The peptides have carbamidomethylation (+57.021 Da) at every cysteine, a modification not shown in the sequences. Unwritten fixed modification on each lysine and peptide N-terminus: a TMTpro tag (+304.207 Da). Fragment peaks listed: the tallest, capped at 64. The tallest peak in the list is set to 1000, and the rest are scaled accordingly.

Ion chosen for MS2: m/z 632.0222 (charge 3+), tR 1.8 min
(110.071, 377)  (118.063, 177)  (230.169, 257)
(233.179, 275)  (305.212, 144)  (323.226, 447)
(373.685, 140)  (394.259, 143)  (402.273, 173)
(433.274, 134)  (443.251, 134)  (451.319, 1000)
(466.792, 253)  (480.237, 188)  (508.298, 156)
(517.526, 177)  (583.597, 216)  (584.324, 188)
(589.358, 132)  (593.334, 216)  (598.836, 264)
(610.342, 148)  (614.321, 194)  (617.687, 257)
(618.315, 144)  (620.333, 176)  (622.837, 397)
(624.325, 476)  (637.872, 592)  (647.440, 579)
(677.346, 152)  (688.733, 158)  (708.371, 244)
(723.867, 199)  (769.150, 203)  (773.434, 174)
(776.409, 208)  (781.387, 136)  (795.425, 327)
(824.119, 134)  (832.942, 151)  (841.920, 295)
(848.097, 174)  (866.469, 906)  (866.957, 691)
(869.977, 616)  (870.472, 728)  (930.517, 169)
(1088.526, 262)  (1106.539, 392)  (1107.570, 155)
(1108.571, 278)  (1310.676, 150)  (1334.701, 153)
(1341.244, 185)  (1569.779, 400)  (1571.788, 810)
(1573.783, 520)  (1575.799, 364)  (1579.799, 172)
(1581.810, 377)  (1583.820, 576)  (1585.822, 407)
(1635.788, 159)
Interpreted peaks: 451.319 [y1], 637.872 [y9++], 647.440 [y3], 466.792 [y5++], 776.409 [b5], 402.273 [y4++], 677.346 [b4], 305.212 [intact tag]
Peptide: GEEGVGEERPVK - 0.99
Mods: only the fixed ones; Calculated monoisotopic mass: 1893.0453 Da; Intensity explained: 16%; Cleavages seen: 7 of 11; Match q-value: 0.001; Protein's organism: Homo sapiens; Precursor neutral mass: 1893.045 Da; Residues whose order the peaks leave open: G1-E3, G6-E7, P10-V11

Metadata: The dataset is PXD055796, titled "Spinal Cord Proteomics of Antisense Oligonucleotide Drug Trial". The biological source of the sample is Homo sapiens. Sample details: run type: fraction series; material: spinal cord tissue; extract: high-pH reversed-phase peptide fraction; fraction: 43. The peptides come from proteins digested with trypsin. These are HCD spectra acquired on Orbitrap Astral.